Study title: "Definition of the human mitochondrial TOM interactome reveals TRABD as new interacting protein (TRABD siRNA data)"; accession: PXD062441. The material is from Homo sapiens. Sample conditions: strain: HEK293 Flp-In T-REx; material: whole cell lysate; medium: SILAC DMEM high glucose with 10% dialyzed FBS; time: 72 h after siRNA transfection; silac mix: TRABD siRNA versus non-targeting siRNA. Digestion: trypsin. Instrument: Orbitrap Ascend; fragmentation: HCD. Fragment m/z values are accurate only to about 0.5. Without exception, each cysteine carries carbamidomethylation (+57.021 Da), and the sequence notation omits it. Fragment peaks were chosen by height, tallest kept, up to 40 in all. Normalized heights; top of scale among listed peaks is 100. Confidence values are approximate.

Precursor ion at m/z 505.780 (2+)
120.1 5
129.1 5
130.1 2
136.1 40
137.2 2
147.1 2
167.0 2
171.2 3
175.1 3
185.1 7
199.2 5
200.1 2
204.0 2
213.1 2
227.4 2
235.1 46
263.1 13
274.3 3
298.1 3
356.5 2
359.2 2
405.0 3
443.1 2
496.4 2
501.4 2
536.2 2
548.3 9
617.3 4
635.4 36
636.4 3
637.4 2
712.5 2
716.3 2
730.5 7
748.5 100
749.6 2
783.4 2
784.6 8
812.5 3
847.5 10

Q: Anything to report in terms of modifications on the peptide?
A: Yes, this peptide carries a heavy SILAC label on R8.

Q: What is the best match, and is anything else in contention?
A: YVLSSYLR[Label:13C(6)15N(4)] (confidence 99%)

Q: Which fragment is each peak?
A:
m/z 185.1: y(1)
m/z 235.1: a(2)
m/z 263.1: b(2)
m/z 298.1: y(2)
m/z 359.2: b(3)-NH3
m/z 548.3: y(4)
m/z 617.3: y(5)-H2O
m/z 635.4: y(5)
m/z 636.4: y(5) 13C
m/z 730.5: y(6)-H2O
m/z 748.5: y(6)
m/z 749.6: y(6) 13C
m/z 847.5: y(7)

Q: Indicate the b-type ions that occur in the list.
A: b2.

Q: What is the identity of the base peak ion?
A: The ion observed at m/z 748.5 is y(6). It represents the last 6 residues (LSSYLR), charge 1+.